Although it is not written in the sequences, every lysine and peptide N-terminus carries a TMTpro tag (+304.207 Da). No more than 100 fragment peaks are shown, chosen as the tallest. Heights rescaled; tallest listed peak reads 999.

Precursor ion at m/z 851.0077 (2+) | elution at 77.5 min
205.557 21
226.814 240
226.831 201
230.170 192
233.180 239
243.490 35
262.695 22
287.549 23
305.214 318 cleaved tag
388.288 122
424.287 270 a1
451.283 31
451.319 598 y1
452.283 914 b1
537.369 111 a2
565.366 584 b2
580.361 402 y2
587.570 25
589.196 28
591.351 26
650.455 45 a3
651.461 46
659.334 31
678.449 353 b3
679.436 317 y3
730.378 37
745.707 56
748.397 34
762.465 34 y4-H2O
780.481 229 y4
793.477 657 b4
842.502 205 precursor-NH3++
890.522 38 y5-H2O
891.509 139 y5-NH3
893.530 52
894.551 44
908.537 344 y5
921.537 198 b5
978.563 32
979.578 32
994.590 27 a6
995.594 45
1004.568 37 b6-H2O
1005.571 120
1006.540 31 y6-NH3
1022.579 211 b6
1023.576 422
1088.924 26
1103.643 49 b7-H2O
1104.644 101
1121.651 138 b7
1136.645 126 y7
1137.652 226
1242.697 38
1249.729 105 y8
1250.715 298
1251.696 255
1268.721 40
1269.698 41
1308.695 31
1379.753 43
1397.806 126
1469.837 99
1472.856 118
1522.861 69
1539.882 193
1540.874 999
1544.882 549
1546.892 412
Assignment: FLLDQTVEK (0.99)
PTMs: only the fixed ones
Mass error: +0.2 ppm
Intensity explained: 53%
Backbone bonds with an ion: 8 of 8
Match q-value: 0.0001
From protein: PLD phosphodiesterase domain-containing protein (Bd3603, Q6MHE6)
Taxon: Bdellovibrio bacteriovorus
Order not shown by the fragments: none

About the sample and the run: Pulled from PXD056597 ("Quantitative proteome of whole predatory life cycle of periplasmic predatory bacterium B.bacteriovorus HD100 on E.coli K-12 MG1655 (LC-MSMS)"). The analysed material came from Bdellovibrio bacteriovorus HD100. The protease used was trypsin. Spectra from Orbitrap Fusion Lumos.